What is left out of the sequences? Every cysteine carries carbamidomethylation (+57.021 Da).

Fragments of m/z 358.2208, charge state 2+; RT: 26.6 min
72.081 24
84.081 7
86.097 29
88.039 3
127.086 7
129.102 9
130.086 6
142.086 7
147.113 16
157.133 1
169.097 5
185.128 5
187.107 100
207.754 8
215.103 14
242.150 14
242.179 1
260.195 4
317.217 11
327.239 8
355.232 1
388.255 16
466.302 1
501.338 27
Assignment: DVLAGLK - confident, 99%
Elemental formula: C32H58N8O10
Monoisotopic mass: 714.4276 Da
Explained intensity: 88%
Bond coverage: 5 of 6
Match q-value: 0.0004
Observed mass: 714.427 Da
Order taken from the database: D1-V2
Assigned peaks:
  187.107 a2
  86.097 immonium L/I
  501.338 y5
  72.081 immonium V
  388.255 y4
  147.113 y1
  242.150 LAG internal
  215.103 b2
  317.217 y3
  129.102 y1-H2O
  84.081 immonium K-NH3
  130.086 y1-NH3
  185.128 LA internal
  260.195 y2
  88.039 a1
  157.133 LA-CO internal
  355.232 LAGL internal

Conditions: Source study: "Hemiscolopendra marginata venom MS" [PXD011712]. Sample origin: Hemiscolopendra marginata. The sample: material: whole venom; treatment: spiked with E. coli protein standards. Digestion enzyme: trypsin. Instrument: Q Exactive.